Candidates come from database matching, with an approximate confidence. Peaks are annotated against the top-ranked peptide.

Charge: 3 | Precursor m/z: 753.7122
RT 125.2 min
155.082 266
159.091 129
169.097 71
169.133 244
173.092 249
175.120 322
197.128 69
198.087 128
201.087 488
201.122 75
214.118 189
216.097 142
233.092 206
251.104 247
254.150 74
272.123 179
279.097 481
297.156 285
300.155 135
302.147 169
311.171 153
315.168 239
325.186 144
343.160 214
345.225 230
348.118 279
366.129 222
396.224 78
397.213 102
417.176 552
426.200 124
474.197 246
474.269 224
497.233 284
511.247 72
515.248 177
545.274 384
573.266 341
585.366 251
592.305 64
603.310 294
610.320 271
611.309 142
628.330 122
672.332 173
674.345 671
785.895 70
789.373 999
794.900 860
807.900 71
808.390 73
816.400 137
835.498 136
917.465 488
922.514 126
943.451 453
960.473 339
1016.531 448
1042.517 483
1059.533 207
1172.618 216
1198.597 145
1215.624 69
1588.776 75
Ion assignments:
175.120	y1
345.225	y3
474.269	y4
603.310	y5
674.345	y6
789.373	y7
960.473	y8
1059.533	y9
1215.624	y11
816.400	y15++
201.087	b2
300.155	b3
515.248	b5
628.330	b6
943.451	y8-NH3
1042.517	y9-NH3
1198.597	y11-NH3
807.900	y15-NH3++
497.233	b5-H2O
610.320	b6-H2O
611.309	b6-NH3
173.092	a2
155.082	internal PG
198.087	internal NT-H2O
214.118	internal VN
216.097	internal NT
272.123	internal DGV
297.156	internal VNT-H2O
302.147	internal PGF
315.168	internal VNT
343.160	internal EVN
417.176	internal PGFD
474.197	internal PGFDG
573.266	internal PGFDGV
Matches: {"AEVNTIPGFDGVVK[+43.0058]DAEEAVR": "high"}
Theoretical neutral mass: 2258.1179 Da
Precursor error: -1.4 ppm
Intensity explained: 61%
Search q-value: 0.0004
Protein: Propionyl-CoA carboxylase alpha chain, mitochondrial (PCCA, P05165)
Protein positions: 187-207
Order not fixed by the main ion series: A1-E2, N4-T5, P7-D10, G11-V12, A19-V20

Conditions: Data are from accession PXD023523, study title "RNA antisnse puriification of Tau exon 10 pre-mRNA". The specimen is from Homo sapiens. Sample details: strain: SH-SY5Y; material: cells; genotype: stably expressing Tau minigene; treatment: Tau minigene pre-mRNA probe pull-down; extract: RNA antisense purification after UV crosslinking. The peptides come from proteins digested with trypsin. Instrument used: Q Exactive HF. Fragmentation used: HCD.